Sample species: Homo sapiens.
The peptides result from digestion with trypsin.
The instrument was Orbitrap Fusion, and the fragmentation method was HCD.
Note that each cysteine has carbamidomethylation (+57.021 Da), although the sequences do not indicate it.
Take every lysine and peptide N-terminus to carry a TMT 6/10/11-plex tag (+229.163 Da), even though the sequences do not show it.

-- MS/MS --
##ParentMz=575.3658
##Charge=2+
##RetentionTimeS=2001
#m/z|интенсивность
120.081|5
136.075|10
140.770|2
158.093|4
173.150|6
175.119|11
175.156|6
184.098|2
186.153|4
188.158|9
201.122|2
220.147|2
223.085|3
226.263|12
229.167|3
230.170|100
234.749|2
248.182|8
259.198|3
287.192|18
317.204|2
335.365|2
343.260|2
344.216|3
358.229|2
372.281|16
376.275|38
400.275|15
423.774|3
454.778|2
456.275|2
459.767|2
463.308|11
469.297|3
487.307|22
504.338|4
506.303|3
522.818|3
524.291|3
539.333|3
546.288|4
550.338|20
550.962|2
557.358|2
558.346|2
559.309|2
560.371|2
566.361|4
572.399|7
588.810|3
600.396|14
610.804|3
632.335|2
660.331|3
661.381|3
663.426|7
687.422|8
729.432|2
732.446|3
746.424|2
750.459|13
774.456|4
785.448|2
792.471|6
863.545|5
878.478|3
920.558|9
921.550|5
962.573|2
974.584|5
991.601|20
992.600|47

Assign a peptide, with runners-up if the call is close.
{"GISISSK": "90%", "GISLSSK": "5%"}
Mass alone cannot separate the I and L versions.

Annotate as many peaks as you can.
whole tag (230.17), a1 (259.20), b1 (287.19), a2 (372.28), y1 (376.28), b2 (400.28), y2 (463.31), b3-H2O (469.30), b3 (487.31), y3 (550.34), parent-H2O(2+) (566.36), a4 (572.40), b4 (600.40), y4 (663.43), b5 (687.42), y5-H2O (732.45), y5 (750.46), b6 (774.46), y6 (863.55)

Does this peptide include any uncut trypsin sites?
None present.